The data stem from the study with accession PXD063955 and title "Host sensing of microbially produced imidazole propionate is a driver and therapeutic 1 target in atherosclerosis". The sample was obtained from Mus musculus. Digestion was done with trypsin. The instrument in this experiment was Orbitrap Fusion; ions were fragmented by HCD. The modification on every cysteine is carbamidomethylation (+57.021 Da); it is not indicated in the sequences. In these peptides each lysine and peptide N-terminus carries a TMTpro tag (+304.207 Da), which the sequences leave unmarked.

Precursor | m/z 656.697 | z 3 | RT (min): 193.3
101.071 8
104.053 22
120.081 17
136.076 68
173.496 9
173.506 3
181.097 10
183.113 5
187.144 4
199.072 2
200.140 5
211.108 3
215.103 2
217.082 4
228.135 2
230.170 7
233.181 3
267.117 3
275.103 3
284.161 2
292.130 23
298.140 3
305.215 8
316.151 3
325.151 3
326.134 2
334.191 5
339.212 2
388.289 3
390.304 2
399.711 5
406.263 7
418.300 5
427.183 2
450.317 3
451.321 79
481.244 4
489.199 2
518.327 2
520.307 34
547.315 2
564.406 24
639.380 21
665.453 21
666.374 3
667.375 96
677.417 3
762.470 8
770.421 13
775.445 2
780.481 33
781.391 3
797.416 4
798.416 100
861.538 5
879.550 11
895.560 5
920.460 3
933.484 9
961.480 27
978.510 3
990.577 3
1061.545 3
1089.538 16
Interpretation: TNFMYQVDTLK
Reliability: 99%
Calculated mass: 1967.0683 Da
Taxon: Mus musculus
Neutral mass: 1967.069 Da
Identified fragments:
Q immonium 101.071
M immonium 104.053
F immonium 120.081
Y immonium 136.076
int(DT-18) 199.072
int(QV-28) 200.140
int(VD) 215.103
int(DT) 217.082
int(QV) 228.135
int(YQ) 292.130
int(VDT-18) 298.140
cleaved tag 305.215
int(VDT) 316.151
b(1) 406.263
y(1) 451.321
b(2) 520.307
y(2) 564.406
a(3) 639.380
y(3) 665.453
b(3) 667.375
y(4)-18 762.470
a(4) 770.421
y(4) 780.481
b(4)-17 781.391
b(4) 798.416
y(5)-18 861.538
y(5) 879.550
a(5) 933.484
b(5) 961.480
y(6)-17 990.577
a(6) 1061.545
b(6) 1089.538